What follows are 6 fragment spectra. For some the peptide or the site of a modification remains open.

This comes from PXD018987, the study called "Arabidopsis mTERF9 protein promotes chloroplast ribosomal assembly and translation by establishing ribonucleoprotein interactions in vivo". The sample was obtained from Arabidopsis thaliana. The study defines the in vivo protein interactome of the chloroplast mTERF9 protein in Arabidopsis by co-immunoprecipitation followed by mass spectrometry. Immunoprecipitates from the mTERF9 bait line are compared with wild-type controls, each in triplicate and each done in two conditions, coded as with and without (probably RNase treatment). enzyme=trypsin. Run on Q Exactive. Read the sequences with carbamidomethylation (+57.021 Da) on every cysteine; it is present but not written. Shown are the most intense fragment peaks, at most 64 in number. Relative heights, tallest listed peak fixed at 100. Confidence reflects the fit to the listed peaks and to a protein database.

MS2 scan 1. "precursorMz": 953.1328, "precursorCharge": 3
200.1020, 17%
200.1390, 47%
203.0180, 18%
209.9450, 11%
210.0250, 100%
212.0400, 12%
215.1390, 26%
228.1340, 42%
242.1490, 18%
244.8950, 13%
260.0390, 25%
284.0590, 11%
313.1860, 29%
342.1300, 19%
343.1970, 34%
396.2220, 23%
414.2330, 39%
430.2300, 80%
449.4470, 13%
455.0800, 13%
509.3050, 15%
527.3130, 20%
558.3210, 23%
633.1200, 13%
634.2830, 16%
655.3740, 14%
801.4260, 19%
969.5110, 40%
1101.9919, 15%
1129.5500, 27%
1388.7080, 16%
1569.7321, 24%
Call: TLQALQYVQENPDEVCPAGWKPGEK
Conf.: 90%
PTMs: only the fixed ones | Matched intensity: 69% | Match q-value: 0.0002 | Observed mass: 2856.377 Da
Ions assigned: 430.2300 [y4] | 558.3210 [y5] | 801.4260 [y7] | 969.5110 [y9] | 1129.5500 [y10] | 1569.7321 [y14] | 1101.9919 [y19++] | 215.1390 [b2] | 343.1970 [b3] | 414.2330 [b4] | 527.3130 [b5] | 655.3740 [b6] | 396.2220 [b4-H2O] | 509.3050 [b5-H2O] | 200.1020 [int(QA)] | 200.1390 [int(VQ-CO)] | 228.1340 [int(VQ)] | 242.1490 [int(LQ)] | 313.1860 [int(LQA)] | 342.1300 [int(PDE)]

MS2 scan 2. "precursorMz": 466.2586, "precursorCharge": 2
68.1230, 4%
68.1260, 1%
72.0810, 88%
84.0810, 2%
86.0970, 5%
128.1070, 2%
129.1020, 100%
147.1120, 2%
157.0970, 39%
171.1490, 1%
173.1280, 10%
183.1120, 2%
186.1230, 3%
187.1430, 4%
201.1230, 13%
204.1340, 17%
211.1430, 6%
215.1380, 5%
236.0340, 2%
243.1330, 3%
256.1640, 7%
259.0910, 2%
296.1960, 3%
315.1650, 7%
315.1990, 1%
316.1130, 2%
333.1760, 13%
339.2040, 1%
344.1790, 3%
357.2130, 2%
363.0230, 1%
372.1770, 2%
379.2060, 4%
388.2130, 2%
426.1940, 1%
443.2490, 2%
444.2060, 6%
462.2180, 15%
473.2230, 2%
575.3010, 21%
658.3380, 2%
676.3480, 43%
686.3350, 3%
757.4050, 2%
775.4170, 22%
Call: GVVTLEEGK
Conf.: 99%
PTMs: none | Matched intensity: 95% | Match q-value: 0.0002 | Observed mass: 930.503 Da
Ions assigned: 147.1120 [y1] | 204.1340 [y2] | 333.1760 [y3] | 462.2180 [y4] | 575.3010 [y5] | 676.3480 [y6] | 775.4170 [y7] | 388.2130 [y7++] | 157.0970 [b2] | 256.1640 [b3] | 357.2130 [b4] | 186.1230 [y2-H2O] | 315.1650 [y3-H2O] | 444.2060 [y4-H2O] | 658.3380 [y6-H2O] | 757.4050 [y7-H2O] | 379.2060 [y7-H2O++] | 339.2040 [b4-H2O] | 129.1020 [a2] | 173.1280 [int(VT-CO)] | 183.1120 [int(VT-H2O)] | 187.1430 [int(TL-CO)] | 201.1230 [int(VT)] | 215.1380 [int(TL)] | 243.1330 [int(LE)] | 259.0910 [int(EE)] | 316.1130 [int(EEG)] | 344.1790 [int(TLE)] | 372.1770 [int(LEE)] | 443.2490 [int(VTLE)] | 473.2230 [int(TLEE)] | 72.0810 [immonium V] | 84.0810 [immonium K-NH3] | 86.0970 [immonium L/I]

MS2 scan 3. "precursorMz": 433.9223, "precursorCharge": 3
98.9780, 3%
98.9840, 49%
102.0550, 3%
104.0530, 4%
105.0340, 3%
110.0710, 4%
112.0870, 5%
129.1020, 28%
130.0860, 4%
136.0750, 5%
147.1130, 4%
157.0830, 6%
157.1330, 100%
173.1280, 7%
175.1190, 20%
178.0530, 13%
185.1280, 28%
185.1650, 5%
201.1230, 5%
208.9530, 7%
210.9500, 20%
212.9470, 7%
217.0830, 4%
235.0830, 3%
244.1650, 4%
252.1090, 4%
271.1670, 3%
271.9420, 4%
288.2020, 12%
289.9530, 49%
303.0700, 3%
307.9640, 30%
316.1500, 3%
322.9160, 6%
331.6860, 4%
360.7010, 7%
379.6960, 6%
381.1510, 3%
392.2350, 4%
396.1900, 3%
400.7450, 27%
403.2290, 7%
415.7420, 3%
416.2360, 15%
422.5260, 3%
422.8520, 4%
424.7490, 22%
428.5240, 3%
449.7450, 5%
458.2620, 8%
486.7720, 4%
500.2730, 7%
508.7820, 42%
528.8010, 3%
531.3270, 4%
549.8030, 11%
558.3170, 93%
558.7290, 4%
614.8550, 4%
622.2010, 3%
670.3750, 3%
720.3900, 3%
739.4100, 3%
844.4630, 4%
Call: AIVTDLNNKRR
Conf.: 99%
PTMs: none | Matched intensity: 49% | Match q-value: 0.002 | Observed mass: 1298.745 Da
Ions assigned: 175.1190 [y1] | 400.7450 [y6++] | 458.2620 [y7++] | 508.7820 [y8++] | 558.3170 [y9++] | 614.8550 [y10++] | 185.1280 [b2] | 500.2730 [b5] | 670.3750 [y5-NH3] | 392.2350 [y6-NH3++] | 449.7450 [y7-NH3++] | 549.8030 [y9-NH3++] | 157.1330 [a2] | 173.1280 [int(VT-CO)] | 201.1230 [int(VT)] | 217.0830 [int(TD)] | 316.1500 [int(VTD)] | 112.0870 [immonium R-NH3]

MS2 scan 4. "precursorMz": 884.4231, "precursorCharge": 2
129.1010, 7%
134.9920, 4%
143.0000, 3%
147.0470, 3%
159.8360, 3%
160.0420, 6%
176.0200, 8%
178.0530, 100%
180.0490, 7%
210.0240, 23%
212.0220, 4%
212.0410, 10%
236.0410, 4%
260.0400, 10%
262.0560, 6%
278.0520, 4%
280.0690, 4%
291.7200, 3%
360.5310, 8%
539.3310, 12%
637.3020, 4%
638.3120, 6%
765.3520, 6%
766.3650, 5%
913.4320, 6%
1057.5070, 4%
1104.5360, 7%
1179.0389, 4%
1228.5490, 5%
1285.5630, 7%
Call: KMEQFYEGTDGPPLR
Conf.: 60%
Observed mass: 1766.832 Da
Ions assigned: 539.3310 [y5] | 1104.5360 [y10]

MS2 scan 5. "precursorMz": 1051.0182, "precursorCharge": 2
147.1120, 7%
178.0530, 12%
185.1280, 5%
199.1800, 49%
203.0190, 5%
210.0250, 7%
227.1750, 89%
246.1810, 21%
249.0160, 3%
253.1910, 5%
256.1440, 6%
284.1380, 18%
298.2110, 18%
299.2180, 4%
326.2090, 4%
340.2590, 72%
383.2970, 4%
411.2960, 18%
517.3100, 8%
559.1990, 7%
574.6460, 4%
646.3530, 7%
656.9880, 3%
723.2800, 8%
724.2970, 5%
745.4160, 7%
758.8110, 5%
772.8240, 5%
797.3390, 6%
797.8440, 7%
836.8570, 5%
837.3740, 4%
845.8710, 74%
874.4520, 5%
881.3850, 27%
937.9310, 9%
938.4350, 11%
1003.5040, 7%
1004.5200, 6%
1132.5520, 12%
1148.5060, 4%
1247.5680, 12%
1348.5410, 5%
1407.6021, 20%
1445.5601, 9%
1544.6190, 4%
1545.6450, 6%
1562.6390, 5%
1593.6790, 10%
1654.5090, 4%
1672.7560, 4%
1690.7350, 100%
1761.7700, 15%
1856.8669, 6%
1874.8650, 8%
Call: LILAPWCDEEEVERDVK
Conf.: 99%
PTMs: only the fixed ones | Matched intensity: 84% | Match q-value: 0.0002 | Observed mass: 2100.022 Da
Ions assigned: 147.1120 [y1] | 246.1810 [y2] | 517.3100 [y4] | 646.3530 [y5] | 745.4160 [y6] | 874.4520 [y7] | 1003.5040 [y8] | 1132.5520 [y9] | 1247.5680 [y10] | 1407.6021 [y11] | 1593.6790 [y12] | 797.3390 [y12++] | 1690.7350 [y13] | 845.8710 [y13++] | 1761.7700 [y14] | 881.3850 [y14++] | 1874.8650 [y15] | 937.9310 [y15++] | 227.1750 [b2] | 340.2590 [b3] | 411.2960 [b4] | 836.8570 [y13-H2O++] | 1856.8669 [y15-H2O] | 199.1800 [a2] | 185.1280 [int(LA)] | 256.1440 [int(PW-CO)] | 284.1380 [int(PW)] | 298.2110 [int(ILA)] | 559.1990 [int(PWCD)] | 797.8440 [y12++ isotope] | 938.4350 [y15++ isotope]

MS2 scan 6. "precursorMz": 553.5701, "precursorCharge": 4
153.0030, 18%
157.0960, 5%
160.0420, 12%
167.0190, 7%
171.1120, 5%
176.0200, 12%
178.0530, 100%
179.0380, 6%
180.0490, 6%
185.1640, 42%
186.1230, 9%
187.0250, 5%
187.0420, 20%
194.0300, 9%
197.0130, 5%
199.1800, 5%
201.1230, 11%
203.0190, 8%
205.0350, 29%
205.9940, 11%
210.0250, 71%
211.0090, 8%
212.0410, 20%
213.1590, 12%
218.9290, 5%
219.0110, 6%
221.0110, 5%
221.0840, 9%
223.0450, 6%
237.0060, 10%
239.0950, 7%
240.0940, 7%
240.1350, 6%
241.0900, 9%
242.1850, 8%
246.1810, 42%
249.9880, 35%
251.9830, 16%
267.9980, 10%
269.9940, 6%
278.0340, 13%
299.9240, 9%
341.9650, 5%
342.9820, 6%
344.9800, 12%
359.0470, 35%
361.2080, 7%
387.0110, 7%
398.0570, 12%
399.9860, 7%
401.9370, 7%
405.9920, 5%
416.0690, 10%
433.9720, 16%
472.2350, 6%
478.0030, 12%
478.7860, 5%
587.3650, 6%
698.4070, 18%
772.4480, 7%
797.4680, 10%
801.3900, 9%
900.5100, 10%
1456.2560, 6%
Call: VILKEDVTDLGKQGQLLDVK
Conf.: 90%
PTMs: none | Matched intensity: 18% | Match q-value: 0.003 | Observed mass: 2210.251 Da
Ions assigned: 246.1810 [y2] | 361.2080 [y3] | 587.3650 [y5] | 772.4480 [y7] | 900.5100 [y8] | 213.1590 [b2] | 698.4070 [b6] | 797.4680 [b7] | 185.1640 [a2]